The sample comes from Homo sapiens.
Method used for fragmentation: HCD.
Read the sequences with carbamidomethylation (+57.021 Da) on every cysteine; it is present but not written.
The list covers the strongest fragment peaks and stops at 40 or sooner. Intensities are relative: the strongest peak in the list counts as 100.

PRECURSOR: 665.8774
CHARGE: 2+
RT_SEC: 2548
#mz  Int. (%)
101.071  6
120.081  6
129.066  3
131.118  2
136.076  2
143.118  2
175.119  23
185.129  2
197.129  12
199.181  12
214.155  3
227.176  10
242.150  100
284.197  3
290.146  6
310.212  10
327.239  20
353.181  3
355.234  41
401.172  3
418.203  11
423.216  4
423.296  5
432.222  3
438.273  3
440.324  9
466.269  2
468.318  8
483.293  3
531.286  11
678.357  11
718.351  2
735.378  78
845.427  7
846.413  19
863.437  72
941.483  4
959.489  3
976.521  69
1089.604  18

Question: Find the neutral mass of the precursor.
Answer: Mass (neutral) 1329.740 Da, computed as (m/z − 1.00728) × 2.

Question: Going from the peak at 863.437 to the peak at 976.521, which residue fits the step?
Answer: A residue mass of 113.084, that of leucine or isoleucine (L/I), matches the observed gap of 113.084.

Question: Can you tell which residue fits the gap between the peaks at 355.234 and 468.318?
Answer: Between the peaks lies a gap of 113.084, matching leucine or isoleucine (L/I), for which the residue mass is 113.084.

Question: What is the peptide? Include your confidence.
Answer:
#1 GALLLQGFIQDR: 99%

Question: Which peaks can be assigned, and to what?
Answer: 101.07 is a2, 120.08 is imm. F, 129.07 is b2, 175.12 is y1, 185.13 is internal AL, 199.18 is internal LL-CO, 214.16 is a3, 227.18 is internal LL, 242.15 is b3, 290.15 is y2, 327.24 is a4, 355.23 is b4, 418.20 is y3, 423.22 is y7-H2O(2+), 432.22 is y7(2+), 440.32 is a5, 468.32 is b5, 531.29 is y4, 678.36 is y5, 718.35 is y6-NH3, 735.38 is y6, 845.43 is y7-H2O, 846.41 is y7-NH3, 863.44 is y7, 959.49 is y8-NH3, 976.52 is y8, 1089.60 is y9

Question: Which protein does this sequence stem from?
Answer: Apoptosis regulator BAX (BAX, Q07812), residues 23 to 34.

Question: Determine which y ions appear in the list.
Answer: y1, y2, y3, y4, y5, y6, y7, y8 and y9.

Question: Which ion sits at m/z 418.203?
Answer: The ion observed at m/z 418.203 is y3. It represents the last 3 residues (QDR), charge 1+.